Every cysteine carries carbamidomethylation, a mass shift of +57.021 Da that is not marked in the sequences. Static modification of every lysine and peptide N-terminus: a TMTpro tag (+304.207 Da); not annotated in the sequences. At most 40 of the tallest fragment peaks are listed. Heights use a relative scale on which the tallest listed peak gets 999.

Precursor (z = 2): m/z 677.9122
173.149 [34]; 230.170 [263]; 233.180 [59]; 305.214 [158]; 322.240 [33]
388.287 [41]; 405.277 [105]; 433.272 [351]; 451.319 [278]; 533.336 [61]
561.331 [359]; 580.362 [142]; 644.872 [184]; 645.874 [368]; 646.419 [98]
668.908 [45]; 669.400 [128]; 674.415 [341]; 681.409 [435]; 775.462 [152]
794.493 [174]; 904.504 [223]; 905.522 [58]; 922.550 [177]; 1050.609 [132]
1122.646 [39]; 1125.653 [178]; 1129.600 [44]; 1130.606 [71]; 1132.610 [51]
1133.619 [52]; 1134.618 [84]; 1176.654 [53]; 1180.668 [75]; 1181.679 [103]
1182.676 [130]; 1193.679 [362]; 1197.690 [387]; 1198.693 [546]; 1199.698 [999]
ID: GAQITEK, uncertain, 45%; GAQIETK, outside chance, 25%
Precursor neutral mass: 1353.810 Da
Fragment ions, taking the likeliest candidate:
| m/z | ion |
|---|---|
| 305.21 | whole tag |
| 405.28 | a2 |
| 433.27 | b2 |
| 451.32 | y1 |
| 533.34 | a3 |
| 561.33 | b3 |
| 580.36 | y2 |
| 646.42 | a4 |
| 668.91 | precursor-H2O²⁺ |
| 669.40 | precursor-NH3²⁺ |
| 674.42 | b4 |
| 681.41 | y3 |
| 775.46 | b5 |
| 794.49 | y4 |
| 904.50 | b6 |
| 905.52 | y5-NH3 |
| 922.55 | y5 |

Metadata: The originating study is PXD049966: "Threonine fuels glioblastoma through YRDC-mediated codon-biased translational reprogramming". The sample was sourced from Homo sapiens. Sample details: strain: GSC456; material: glioblastoma stem cells; health: glioblastoma; fraction: 04. Digestion of the proteins employed trypsin. Spectra were acquired by HCD fragmentation; the instrument was Orbitrap Fusion Lumos.